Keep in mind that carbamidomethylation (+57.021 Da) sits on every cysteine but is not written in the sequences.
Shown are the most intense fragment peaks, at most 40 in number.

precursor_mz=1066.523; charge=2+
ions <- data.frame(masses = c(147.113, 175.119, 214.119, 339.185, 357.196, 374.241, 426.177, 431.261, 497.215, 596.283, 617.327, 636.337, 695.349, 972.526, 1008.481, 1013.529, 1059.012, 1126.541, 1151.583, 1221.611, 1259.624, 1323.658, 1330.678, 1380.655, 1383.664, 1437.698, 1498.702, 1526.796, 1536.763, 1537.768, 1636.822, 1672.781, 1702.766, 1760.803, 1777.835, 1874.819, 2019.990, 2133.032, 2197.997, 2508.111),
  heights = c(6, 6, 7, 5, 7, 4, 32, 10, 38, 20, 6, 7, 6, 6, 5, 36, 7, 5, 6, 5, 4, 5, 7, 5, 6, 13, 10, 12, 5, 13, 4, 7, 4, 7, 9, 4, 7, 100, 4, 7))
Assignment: [Gln->pyro-Glu]-QWQAVVDTAHPEAVADGGGIK - 99%
Modifications: cyclisation to pyroglutamate on the N-terminus
Molecular formula: C94H142N26O31
Explained intensity: 42%
Bonds covered: 10 of 20
Protein's organism: Streptomyces rimosus
Fragment assignments: 147.113 = y1; 374.241 = y4; 426.177 = b3; 431.261 = y5; 497.215 = b4; 596.283 = b5; 617.327 = y7; 695.349 = b6; 1013.529 = y11; 1221.611 = y13; 1437.698 = y15; 1498.702 = b14-NH3; 1536.763 = y16

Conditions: Origin (species): Streptomyces rimosus subsp. rimosus. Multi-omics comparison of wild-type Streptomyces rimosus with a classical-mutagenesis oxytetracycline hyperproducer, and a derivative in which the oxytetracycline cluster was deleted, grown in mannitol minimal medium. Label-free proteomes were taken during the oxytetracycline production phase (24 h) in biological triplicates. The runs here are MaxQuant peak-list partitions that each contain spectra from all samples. Glass-bead lysis in ammonium bicarbonate, trifluoroethanol, DTT/iodoacetamide, trypsin digestion, SepPak cleanup; nanoLC C18 67 min gradient on Q Exactive Plus, data-dependent top 10 HCD; MaxQuant label-free quantification. Recorded for this sample: material: cells. Enzyme used for proteolysis: trypsin. These are deconvoluted peaks, so an ion of higher charge, the precursor included, can appear at its 1+ m/z.